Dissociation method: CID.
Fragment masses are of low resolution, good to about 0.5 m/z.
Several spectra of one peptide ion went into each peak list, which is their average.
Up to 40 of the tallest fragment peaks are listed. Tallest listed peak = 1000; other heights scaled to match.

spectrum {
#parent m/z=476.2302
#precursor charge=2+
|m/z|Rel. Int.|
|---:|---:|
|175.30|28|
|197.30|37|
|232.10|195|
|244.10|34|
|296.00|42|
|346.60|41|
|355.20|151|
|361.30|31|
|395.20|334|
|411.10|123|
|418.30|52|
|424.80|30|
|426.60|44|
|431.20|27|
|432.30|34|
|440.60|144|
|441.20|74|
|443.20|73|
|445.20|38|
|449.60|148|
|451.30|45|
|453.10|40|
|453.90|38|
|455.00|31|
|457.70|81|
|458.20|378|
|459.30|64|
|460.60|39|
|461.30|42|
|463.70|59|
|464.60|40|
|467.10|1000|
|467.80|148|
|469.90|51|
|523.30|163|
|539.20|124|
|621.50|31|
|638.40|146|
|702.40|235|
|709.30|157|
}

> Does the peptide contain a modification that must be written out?
No.

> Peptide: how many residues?
8 amino acid residues.

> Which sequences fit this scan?
EIADQYGR
Estimated probability: 99%

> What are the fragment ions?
{"precursor-H2O++": 467.10, "y3": 395.20, "b6-H2O": 702.40, "y2": 232.10, "y4": 523.30, "y6": 709.30, "y6++": 355.20, "y5": 638.40, "b5-H2O": 539.20, "b4-H2O": 411.10}

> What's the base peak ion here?
The signal at m/z 467.10 is annotated precursor-H2O++: the whole peptide after loss of water.